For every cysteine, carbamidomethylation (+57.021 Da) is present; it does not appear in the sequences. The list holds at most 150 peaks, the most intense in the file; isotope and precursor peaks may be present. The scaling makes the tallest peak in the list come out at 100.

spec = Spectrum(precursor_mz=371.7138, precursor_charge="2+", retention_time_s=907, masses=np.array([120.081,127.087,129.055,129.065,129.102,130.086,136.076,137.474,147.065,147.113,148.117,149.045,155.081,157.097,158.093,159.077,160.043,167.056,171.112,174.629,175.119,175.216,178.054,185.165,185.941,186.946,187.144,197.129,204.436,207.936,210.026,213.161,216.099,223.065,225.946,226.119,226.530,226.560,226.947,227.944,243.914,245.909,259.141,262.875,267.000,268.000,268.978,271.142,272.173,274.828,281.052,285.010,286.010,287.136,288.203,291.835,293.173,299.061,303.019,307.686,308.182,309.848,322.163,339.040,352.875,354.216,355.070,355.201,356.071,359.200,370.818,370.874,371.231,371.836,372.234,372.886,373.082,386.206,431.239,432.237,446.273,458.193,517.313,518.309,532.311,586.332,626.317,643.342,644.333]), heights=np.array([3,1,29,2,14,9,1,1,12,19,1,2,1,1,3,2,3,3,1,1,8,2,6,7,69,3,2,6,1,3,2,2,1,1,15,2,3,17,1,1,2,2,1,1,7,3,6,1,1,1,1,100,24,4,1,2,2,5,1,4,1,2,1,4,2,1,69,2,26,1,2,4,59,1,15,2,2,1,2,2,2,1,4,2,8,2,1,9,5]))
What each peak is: 175.119 y1+ +R, 288.203 y2+ +I, 446.273 y4+ +AS, 517.313 y5+ +A, 307.686 y6++ +P, 129.065 b2+ +AG, 226.119 b3+ +P, 158.093 y1-NH3+
Peptide call: AGPAASIR
Match probability: 0.90
Not ruled out: none
Monoisotopic mass: 741.4133 Da
Explained intensity: 4%
Cleavages seen: 5 of 7
From protein: Epoxide hydrolase N-terminal domain-containing protein (FOMPIDRAFT_1165054, S8FJW2)
Position in protein: 304-311
Order taken from the database: A1-G2, A5-S6

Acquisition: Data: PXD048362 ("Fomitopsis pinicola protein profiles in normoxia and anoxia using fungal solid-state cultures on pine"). Sampled organism(s): Fomitopsis pinicola. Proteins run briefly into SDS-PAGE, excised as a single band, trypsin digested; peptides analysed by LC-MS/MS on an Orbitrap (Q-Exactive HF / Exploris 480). The digestion used trypsin. The experiment used Orbitrap Exploris 480 as its mass spectrometer.